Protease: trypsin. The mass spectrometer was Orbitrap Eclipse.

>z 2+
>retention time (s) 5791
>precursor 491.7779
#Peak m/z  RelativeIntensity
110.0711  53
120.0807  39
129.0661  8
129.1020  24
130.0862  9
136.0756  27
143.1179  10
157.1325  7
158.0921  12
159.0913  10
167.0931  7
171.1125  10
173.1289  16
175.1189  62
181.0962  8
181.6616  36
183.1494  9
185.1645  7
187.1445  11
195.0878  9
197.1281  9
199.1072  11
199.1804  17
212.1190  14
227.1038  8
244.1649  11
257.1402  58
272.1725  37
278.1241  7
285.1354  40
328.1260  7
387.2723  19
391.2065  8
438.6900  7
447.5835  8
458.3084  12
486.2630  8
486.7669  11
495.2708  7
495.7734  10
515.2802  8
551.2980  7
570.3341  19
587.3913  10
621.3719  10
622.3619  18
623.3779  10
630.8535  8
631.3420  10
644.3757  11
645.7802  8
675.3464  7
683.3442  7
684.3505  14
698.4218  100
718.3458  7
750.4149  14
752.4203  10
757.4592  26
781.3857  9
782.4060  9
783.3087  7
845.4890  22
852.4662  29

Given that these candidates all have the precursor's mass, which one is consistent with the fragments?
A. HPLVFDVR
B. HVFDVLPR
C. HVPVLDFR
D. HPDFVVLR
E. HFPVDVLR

Candidate E: HFPVDVLR. b and y ions matched to peaks: 2 for A, 3 for B, 2 for C, 3 for D and 5 for E.

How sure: very likely
Peak assignments:
mz,ion
110.0711,imm(H)
120.0807,imm(F)
158.0921,y1-NH3
175.1189,y1
257.1402,a2
285.1354,b2
387.2723,y3
698.4218,y6
845.4890,y7